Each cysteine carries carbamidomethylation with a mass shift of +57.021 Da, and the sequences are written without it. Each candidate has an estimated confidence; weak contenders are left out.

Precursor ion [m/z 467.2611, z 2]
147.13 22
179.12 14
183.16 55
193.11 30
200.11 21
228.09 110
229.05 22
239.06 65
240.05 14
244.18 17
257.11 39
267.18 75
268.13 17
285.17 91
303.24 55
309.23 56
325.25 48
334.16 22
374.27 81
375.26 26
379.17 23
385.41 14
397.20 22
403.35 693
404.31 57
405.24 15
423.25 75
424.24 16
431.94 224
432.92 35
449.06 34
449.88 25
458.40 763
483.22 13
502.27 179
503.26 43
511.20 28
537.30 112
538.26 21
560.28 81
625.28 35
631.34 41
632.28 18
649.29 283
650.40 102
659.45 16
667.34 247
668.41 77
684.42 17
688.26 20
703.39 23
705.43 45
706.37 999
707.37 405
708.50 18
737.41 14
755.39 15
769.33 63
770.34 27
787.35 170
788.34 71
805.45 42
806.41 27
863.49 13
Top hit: AGVGFQAGVK (prob. 99%)
Chemical formula: C42H68N12O12
Monoisotopic mass: 932.5080 Da
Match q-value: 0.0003
Observed mass: 932.508 Da
Explained peaks:
147.13	y1
303.24	y3
374.27	y4
502.27	y5
649.29	y6
325.25	y6++
706.37	y7
805.45	y8
403.35	y8++
431.94	y9++
228.09	b3
285.17	b4
560.28	b6
631.34	b7
787.35	b9
267.18	b4-H2O
769.33	b9-H2O
200.11	a3
257.11	a4
458.40	prec-H2O++
375.26	y4 iso1
503.26	y5 iso1
650.40	y6 iso1
707.37	y7 iso1
806.41	y8 iso1

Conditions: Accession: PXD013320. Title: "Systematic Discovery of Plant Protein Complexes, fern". The sample is from Ceratopteris richardii. Experimental condition: run type: fraction series; material: frond extract; extract: native extract, size exclusion chromatography. The protease here was trypsin. For these measurements the instrument was Orbitrap Fusion. The fragment scans are low resolution (about ±0.5 m/z).